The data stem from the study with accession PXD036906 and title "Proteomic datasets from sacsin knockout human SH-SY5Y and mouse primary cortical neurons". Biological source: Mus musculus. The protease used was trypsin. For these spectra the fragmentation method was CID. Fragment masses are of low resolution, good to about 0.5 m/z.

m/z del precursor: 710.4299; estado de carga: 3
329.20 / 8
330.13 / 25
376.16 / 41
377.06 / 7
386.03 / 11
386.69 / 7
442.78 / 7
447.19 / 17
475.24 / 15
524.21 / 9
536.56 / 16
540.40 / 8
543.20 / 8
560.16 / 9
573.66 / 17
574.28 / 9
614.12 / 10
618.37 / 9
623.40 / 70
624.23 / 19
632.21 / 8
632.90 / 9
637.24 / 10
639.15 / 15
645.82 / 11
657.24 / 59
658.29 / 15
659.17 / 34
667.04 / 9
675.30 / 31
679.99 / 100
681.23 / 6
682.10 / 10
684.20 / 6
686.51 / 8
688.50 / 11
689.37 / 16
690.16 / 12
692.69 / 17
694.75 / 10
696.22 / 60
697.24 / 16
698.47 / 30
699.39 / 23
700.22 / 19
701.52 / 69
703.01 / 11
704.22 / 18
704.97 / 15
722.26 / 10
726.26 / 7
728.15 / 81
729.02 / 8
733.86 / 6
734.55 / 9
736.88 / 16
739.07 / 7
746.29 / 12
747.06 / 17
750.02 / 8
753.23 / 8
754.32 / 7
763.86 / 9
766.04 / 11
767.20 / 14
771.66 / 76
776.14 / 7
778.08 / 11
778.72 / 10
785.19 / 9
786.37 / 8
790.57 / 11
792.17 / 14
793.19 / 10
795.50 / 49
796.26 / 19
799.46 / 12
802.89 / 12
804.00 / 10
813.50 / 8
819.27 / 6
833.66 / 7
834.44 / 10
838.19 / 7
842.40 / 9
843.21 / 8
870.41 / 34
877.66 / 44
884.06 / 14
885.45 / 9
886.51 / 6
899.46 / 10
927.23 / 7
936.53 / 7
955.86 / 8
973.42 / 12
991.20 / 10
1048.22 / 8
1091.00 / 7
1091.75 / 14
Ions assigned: 679.99 = b_11(2+); 728.15 = b_12-H2O(2+); 771.66 = y_5; 623.40 = b_10(2+); 657.24 = y_4; 877.66 = b_15(2+); 376.16 = y_1; 447.19 = y_2; 573.66 = b_9(2+); 736.88 = b_12(2+); 658.29 = y_4 M+1; 973.42 = b_7-NH3; 560.16 = y_3; 543.20 = y_3-NH3; 329.20 = y_4(2+); 442.78 = y_6(2+); 377.06 = y_1 M+1
Possible sequences:
- (+229.16)-IFNTSPTVGVINPLAK(+229.16) (90%)
PTMs: a TMT 6/10/11-plex tag on the N-terminus and a TMT 6/10/11-plex tag on K16; Formula: C93[13C]8H167N21[15N]2O26; Theoretical neutral mass: 2128.2662 Da; Measured neutral mass: 2128.268 Da